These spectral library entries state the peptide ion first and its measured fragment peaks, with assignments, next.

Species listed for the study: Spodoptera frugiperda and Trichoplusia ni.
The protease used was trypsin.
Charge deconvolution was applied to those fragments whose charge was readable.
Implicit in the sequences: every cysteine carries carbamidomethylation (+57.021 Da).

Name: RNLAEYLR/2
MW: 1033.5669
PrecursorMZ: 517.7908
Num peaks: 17
175.119 36 y1
182.045 13
271.177 12 y2-NH3
288.203 23 y2
451.267 15 y3
584.315 35 b5
747.380 35 b6
764.431 13 y6
772.340 20
784.429 12
787.467 11
832.469 27 a7
860.464 33 b7
878.474 38 y7
975.529 22
1017.550 111
1034.575 999 parent
How sure: secure

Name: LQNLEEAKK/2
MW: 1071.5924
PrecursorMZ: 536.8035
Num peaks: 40
129.102 64 y1-H2O
131.118 160
147.113 54 y1
149.045 59
167.055 121
200.139 49 int. AK
208.097 25
223.064 34
225.123 91 b2-NH3
239.096 59
242.150 211 b2
275.208 52 y2
281.051 49
299.061 999
339.166 25 b3-NH3
344.976 66
346.245 66 y3
356.194 66 b3
359.028 136
401.214 37
415.036 367
471.256 121 y8-H2O 2+
475.287 61 y4
486.223 30 int. NLEE
503.107 41
504.106 59
557.259 39
604.330 116 y5
717.414 134 y6
801.424 86
813.446 32 y7-H2O
814.430 93 y7-NH3
831.458 862 y7
898.473 332
942.492 385 y8-NH3
959.517 114 y8
959.526 102
970.490 47
1037.561 120
1072.604 304 parent
How sure: secure

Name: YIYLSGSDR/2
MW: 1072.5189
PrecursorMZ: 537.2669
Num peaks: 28
136.076 324 imm(Y)
149.045 33
167.056 65
168.056 18
175.120 68 y1
223.064 23
239.095 26
249.160 536 a2
277.155 247 b2
282.053 18
299.062 265
300.062 340
345.977 19
359.029 30
360.028 54
395.197 10
415.035 51
416.037 151
434.199 69 y4
440.217 51 b3
504.108 76
504.196 11
521.232 356 y5
634.316 253 y6
779.366 10 y7-H2O
797.380 999 y7
870.450 34
910.470 70 y8
How sure: secure